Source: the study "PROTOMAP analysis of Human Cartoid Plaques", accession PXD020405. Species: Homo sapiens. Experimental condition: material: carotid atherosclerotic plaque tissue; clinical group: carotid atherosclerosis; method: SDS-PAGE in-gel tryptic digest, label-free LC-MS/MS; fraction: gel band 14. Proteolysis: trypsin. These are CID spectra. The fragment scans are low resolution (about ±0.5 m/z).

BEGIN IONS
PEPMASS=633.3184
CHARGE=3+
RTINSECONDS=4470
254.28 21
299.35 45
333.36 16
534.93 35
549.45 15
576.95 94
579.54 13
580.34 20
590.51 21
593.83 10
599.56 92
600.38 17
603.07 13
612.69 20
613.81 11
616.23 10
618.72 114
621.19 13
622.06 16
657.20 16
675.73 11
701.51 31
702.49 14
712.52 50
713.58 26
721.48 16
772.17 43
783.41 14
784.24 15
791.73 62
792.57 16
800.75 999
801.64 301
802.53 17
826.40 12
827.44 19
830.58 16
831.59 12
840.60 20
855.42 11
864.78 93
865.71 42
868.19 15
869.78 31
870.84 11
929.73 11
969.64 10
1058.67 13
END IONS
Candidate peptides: {"[Carbamidomethyl]-LKGTEDEVEKYSESVK": "75%", "LK[Carbamidomethyl]GTEDEVEKYSESVK": "10%"}
The fragments leave the site open.
Taxon: Homo sapiens
Assignments (top candidate):
y6	712.52
y7	840.60
y8	969.64
y9^2+	534.93
y10^2+	599.56
y13^2+	772.17
y14^2+	800.75
y15^2+	864.78
y15^3+	576.95
b2	299.35
b6	701.51
b9	1058.67
y10-18^2+	590.51
y14-18^2+	791.73
b6 iso1	702.49
y6 iso1	713.58